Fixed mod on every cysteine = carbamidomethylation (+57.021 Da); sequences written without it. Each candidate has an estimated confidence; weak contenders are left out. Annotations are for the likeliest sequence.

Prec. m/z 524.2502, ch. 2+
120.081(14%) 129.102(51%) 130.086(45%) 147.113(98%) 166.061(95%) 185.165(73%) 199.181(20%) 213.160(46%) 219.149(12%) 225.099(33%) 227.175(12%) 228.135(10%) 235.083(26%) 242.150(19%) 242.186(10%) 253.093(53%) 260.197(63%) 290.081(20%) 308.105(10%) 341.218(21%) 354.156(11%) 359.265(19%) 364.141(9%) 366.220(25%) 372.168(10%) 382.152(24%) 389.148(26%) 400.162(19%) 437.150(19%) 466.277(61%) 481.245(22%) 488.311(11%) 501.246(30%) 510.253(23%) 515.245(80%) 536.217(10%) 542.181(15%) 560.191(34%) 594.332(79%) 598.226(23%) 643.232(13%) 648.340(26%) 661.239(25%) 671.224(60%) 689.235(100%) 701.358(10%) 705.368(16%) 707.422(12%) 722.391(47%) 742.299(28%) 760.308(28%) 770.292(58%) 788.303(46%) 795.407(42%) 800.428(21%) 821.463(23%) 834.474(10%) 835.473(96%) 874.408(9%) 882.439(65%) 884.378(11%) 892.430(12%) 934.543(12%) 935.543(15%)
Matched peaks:
689.235  b5
147.113  y1
166.061  b1
515.245  parent-H2O²⁺
185.165  int VL-CO
882.439  y7
260.197  y2
671.224  b5-H2O
770.292  b6-H2O
253.093  b2
129.102  y1-H2O
788.303  b6
213.160  int VL
130.086  y1-NH3
795.407  y6
560.191  b4
225.099  a2
760.308  a6
389.148  int CEV
235.083  b2-H2O
648.340  y5
661.239  a5
382.152  b3-H2O
290.081  int CE
437.150  int FCE
359.265  y3
400.162  b3
542.181  b4-H2O
120.081  imm F
488.311  y4
372.168  a3
242.186  y2-H2O
536.217  int FCEV
308.105  int FC
Proposed peptide: [Formyl]-HSFCEVLK (confidence 0.90)
Precursor error: +0.3 ppm
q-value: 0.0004
Order not fixed by the main ion series: none

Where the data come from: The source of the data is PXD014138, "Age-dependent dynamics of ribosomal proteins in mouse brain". The material is from Mus musculus. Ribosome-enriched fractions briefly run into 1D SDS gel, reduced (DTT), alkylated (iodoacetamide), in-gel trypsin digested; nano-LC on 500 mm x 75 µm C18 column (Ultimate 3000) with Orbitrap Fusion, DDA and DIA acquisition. Recorded for this sample: strain: CD-1 IGS. The digest was prepared with trypsin. Acquired on Orbitrap Fusion.